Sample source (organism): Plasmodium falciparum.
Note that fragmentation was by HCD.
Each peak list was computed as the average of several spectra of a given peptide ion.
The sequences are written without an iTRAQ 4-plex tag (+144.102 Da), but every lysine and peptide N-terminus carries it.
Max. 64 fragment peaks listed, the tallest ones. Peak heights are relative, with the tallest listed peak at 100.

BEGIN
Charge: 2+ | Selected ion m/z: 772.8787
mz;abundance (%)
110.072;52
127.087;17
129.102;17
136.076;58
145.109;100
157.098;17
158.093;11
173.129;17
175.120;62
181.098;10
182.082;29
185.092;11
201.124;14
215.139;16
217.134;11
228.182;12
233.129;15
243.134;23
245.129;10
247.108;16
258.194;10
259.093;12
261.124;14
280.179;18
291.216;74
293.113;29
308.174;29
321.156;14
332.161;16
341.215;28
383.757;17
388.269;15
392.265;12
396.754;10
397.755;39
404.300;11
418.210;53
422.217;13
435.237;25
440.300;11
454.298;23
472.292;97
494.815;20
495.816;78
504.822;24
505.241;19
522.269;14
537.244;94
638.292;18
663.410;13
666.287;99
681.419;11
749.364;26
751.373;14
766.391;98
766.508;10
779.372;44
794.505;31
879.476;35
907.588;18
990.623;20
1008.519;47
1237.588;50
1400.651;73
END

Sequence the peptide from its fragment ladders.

The uncharged mass of the precursor at m/z 772.8787 (2+) is 1543.743 Da.

Reading the y ions from the C-terminus, with water plus a proton (19.018) as the start:
y1 175.120: +156.102 = R
y3 435.237: +260.117 = tentatively L/I + M(+15.99), or P + Y, order unknown
y4 522.269: +87.032 = S
y6 766.391: +244.122 = tentatively F + P, or L/I + M, order unknown
y7 879.476: +113.085 = L/I
y8 1008.519: +129.043 = E
y 1237.588: +229.069 = tentatively D + N, order unknown
Step from the last y ion to MH+: 307.16 = Y with the terminal +144.10

b series, N-terminal residue first, counted from a proton (1.007):
b1 308.174: +307.167 = Y with the terminal +144.10
b 422.217: +114.043 = maybe N, or G + G
b 537.244: +115.027 = D
b 666.287: +129.043 = E
b 779.372: +113.085 = L/I

Result: Y(114.043 Da)DEL(244.122 Da)S(260.117 Da)R, incomplete where a mass is shown. Each L may be isoleucine.

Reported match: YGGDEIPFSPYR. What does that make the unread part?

Gap 114.043 -> GG (114.043)
Gap 244.122 -> PF (244.121)
Gap 260.117 -> PY (260.116)
The peptide's calculated mass is 1543.743 Da.

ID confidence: 0.99
Peak labels:
145.109	tag ion
666.287	b5
766.391	y6
537.244	b4
175.120	y1
136.076	immonium Y
418.210	y3-17
1237.588	y11
1008.519	y8
779.372	b6
879.476	y7
308.174	b1
749.364	y6-17
435.237	y3
243.134	internal EI
505.241	y4-17
280.179	a1
638.292	a5
157.098	internal SP-28
215.139	internal EI-28
332.161	internal PFS
233.129	internal PY-28
261.124	internal PY
321.156	y2-17
751.373	a6
522.269	y4
422.217	b3
185.092	internal SP
158.093	y1-17
217.134	internal PF-28
245.129	internal PF